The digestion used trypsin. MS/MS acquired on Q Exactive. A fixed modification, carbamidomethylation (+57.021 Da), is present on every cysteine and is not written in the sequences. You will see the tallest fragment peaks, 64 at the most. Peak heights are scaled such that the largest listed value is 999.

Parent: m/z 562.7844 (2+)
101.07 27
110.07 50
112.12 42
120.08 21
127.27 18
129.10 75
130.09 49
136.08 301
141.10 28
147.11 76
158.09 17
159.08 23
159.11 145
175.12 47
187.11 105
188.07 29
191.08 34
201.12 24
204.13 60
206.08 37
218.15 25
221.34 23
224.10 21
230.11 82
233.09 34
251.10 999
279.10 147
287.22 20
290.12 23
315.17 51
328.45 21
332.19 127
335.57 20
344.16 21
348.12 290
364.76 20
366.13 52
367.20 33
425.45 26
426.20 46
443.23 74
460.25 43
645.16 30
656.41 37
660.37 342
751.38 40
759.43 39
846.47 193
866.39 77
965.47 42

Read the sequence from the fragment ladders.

Precursor neutral mass is 1123.554 Da (m/z 562.7844, charge state 2+).

Take water plus a proton (19.018) as the start and read the y series from the C-terminus:
y1 147.11: +128.09 = K
y2 218.15: +71.04 = A
y3 332.19: +114.04 = N
y4 460.25: +128.06 = Q
y6 660.37: +200.12 = a gap (could be L/I + S, or T + V, in either order)
y7 759.43: +99.06 = V
y8 846.47: +87.04 = S
Last y -> MH+ (whole peptide): 278.09 = a gap (could be D + Y, or F + M, or M + M(+15.99), in either order)

b series, N-terminal residue first, counted from a proton (1.007):
b2 279.10: +278.09 = a gap (could be D + Y, or F + M, or M + M(+15.99), in either order)
b3 366.13: +87.03 = S

These singly charged ions give only part of the sequence: (278.09 Da)SV(200.12 Da)QNAK.

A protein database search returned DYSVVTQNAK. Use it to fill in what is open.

Gap 278.09 -> DY (278.090)
Gap 200.12 -> VT (200.116)
Total: 1123.551 Da calculated, 1123.554 Da from the precursor.

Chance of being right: 0.99
Interpreted peaks:
ion	m/z
Imm-Q	101.07
y1-H2O	129.10
y1-NH3	130.09
Imm-Y	136.08
y1	147.11
int. SV-CO	159.11
int. SV	187.11
y2-NH3	201.12
y2	218.15
int. TQ	230.11
a2	251.10
b2	279.10
y3-NH3	315.17
y3	332.19
int. TQN	344.16
b3-H2O	348.12
b3	366.13
y4-NH3	443.23
y4	460.25
y6	660.37
y7	759.43
y8	846.47